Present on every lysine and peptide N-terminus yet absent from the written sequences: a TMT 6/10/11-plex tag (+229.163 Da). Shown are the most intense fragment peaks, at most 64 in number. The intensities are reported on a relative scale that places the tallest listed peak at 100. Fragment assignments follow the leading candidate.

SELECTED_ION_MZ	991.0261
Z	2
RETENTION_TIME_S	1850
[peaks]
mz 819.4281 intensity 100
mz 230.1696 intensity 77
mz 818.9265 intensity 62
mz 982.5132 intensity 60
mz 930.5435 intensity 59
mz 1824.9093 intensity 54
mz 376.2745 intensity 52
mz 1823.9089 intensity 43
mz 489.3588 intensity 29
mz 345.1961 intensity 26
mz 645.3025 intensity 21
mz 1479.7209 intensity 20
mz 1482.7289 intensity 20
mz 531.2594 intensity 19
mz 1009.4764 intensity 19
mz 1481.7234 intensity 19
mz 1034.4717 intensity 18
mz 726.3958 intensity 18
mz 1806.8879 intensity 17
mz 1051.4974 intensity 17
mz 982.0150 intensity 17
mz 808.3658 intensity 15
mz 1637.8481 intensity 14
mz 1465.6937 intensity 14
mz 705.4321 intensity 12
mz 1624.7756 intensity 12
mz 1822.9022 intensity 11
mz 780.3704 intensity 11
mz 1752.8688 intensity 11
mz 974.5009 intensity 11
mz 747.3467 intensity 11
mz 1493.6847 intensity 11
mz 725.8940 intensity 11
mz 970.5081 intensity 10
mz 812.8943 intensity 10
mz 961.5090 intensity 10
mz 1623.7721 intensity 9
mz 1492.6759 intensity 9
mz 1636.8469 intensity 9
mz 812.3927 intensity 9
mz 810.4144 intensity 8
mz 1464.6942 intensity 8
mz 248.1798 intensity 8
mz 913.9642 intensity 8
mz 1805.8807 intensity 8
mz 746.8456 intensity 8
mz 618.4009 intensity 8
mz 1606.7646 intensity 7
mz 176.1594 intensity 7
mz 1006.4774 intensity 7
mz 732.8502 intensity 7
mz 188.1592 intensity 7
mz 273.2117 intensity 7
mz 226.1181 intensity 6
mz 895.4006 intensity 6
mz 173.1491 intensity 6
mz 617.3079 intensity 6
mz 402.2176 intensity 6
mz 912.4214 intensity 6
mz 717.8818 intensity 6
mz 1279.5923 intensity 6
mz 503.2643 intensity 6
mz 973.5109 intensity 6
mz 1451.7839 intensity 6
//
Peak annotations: {"y1": 376.2745, "y2": 489.3588, "y3": 618.4009, "y4": 705.4321, "y6": 930.5435, "y10++": 725.8940, "y12": 1636.8469, "y12++": 818.9265, "b1": 345.1961, "b2": 402.2176, "b3": 531.2594, "b4": 645.3025, "b5": 808.3658, "b6": 895.4006, "b7": 1051.4974, "b11": 1492.6759, "b11++": 746.8456, "y12-NH3++": 810.4144, "b7-NH3": 1034.4717, "a3": 503.2643, "a4": 617.3079, "a5": 780.3704, "a11": 1464.6942, "precursor-H2O++": 982.0150, "precursor-NH3++": 982.5132, "internal PQ": 226.1181, "intact tag": 230.1696, "y10++ isotope": 726.3958, "b11++ isotope": 747.3467, "y12++ isotope": 819.4281, "a11 isotope": 1465.6937, "b11 isotope": 1493.6847, "y12 isotope": 1637.8481}
Top candidate: DGENYSRPQSEIK
Confidence: very high
Elemental formula: C79[13C]8H139N21[15N]2O29
Calculated monoisotopic mass: 1980.0318 Da
Explained intensity: 66%
Bonds covered: 11 of 12
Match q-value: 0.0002
From protein: Nuclear protein MDM1 (Dmel\CG17816, A8JQV3)
Organism: Drosophila melanogaster
Neutral mass: 1980.038 Da

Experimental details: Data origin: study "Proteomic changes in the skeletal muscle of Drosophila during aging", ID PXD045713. This one is from Drosophila melanogaster. Recorded for this sample: run type: fraction series; strain: w1118; material: thorax (skeletal muscle), male; mixed conditions: age 1 week and 8 weeks; fraction: 1. Proteolytic enzyme: trypsin. Spectra from Orbitrap Fusion, fragmentation method HCD.